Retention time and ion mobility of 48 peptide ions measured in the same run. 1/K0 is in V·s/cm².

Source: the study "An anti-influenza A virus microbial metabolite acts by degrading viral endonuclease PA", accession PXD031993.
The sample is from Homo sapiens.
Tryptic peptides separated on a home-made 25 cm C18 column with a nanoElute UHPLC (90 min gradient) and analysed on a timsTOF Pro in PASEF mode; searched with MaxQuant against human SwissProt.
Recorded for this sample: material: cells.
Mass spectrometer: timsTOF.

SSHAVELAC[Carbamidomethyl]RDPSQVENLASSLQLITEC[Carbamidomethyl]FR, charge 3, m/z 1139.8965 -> 1/K0 1.152, RT 80.9 min
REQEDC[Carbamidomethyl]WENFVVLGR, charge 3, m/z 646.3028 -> 1/K0 0.847, RT 60.5 min
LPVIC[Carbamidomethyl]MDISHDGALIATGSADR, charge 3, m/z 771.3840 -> 1/K0 0.945, RT 66.4 min
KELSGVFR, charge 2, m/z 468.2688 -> 1/K0 0.827, RT 17.9 min
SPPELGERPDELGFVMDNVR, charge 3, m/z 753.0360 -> 1/K0 0.918, RT 61.6 min
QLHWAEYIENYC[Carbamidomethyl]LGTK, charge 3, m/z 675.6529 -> 1/K0 0.863, RT 61.6 min
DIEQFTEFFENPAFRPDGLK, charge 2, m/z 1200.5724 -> 1/K0 1.340, RT 83.9 min
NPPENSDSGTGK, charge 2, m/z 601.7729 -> 1/K0 0.892, RT 6.5 min
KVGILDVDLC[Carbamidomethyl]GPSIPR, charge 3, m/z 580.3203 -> 1/K0 0.829, RT 61.0 min
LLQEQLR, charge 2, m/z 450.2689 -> 1/K0 0.828, RT 21.6 min
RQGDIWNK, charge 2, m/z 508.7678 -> 1/K0 0.848, RT 11.8 min
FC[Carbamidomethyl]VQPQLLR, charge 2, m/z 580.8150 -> 1/K0 0.912, RT 48.0 min
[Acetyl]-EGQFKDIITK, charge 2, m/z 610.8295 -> 1/K0 0.922, RT 39.9 min
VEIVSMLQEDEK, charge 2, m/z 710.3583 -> 1/K0 1.005, RT 52.4 min
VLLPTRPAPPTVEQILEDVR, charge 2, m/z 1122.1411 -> 1/K0 1.302, RT 78.0 min
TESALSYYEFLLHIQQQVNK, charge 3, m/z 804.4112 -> 1/K0 1.027, RT 80.7 min
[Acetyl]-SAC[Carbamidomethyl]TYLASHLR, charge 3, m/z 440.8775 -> 1/K0 0.772, RT 19.4 min
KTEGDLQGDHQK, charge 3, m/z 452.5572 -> 1/K0 0.764, RT 4.5 min
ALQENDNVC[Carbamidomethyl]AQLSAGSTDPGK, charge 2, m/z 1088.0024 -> 1/K0 1.205, RT 31.4 min
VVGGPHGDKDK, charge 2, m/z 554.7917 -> 1/K0 0.877, RT 0.1 min
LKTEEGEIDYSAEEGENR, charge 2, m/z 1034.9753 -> 1/K0 1.163, RT 21.9 min
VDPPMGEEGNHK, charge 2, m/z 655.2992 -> 1/K0 0.942, RT 9.4 min
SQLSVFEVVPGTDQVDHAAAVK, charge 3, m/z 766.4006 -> 1/K0 0.946, RT 59.3 min
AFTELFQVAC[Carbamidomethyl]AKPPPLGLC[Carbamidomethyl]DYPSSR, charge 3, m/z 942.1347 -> 1/K0 1.032, RT 76.3 min
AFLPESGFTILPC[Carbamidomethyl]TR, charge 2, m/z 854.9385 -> 1/K0 1.090, RT 75.4 min
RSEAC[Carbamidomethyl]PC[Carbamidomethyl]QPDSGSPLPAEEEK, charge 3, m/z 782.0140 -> 1/K0 0.892, RT 18.9 min
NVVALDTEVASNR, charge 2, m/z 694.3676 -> 1/K0 1.019, RT 33.4 min
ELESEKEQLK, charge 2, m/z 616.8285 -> 1/K0 0.956, RT 9.0 min
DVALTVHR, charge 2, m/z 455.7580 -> 1/K0 0.813, RT 16.4 min
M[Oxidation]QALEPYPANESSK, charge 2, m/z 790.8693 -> 1/K0 1.032, RT 21.9 min
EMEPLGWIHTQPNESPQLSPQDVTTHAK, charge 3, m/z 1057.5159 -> 1/K0 1.151, RT 56.3 min
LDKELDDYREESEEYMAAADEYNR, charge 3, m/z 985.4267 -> 1/K0 1.036, RT 51.4 min
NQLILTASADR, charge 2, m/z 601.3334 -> 1/K0 0.952, RT 32.2 min
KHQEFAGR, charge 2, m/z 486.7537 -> 1/K0 0.810, RT 4.7 min
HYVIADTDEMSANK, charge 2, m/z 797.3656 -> 1/K0 1.046, RT 22.4 min
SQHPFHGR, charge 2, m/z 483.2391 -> 1/K0 0.814, RT 2.6 min
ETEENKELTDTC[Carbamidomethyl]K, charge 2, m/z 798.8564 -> 1/K0 1.046, RT 8.0 min
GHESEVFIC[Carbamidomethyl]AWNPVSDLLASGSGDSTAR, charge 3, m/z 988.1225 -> 1/K0 1.037, RT 81.7 min
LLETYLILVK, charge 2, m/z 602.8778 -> 1/K0 0.957, RT 74.5 min
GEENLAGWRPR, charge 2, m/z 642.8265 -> 1/K0 0.972, RT 26.3 min
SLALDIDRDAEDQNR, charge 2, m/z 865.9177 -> 1/K0 1.094, RT 33.4 min
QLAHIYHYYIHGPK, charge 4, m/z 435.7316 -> 1/K0 0.765, RT 24.8 min
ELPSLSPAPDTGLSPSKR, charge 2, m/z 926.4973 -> 1/K0 1.149, RT 40.5 min
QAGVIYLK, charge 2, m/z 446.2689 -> 1/K0 0.844, RT 30.5 min
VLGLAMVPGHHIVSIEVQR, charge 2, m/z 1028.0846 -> 1/K0 1.333, RT 54.7 min
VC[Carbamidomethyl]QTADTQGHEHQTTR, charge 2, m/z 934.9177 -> 1/K0 1.169, RT 6.6 min
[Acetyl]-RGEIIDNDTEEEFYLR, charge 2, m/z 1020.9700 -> 1/K0 1.194, RT 33.8 min
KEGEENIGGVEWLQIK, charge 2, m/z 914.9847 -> 1/K0 1.100, RT 55.9 min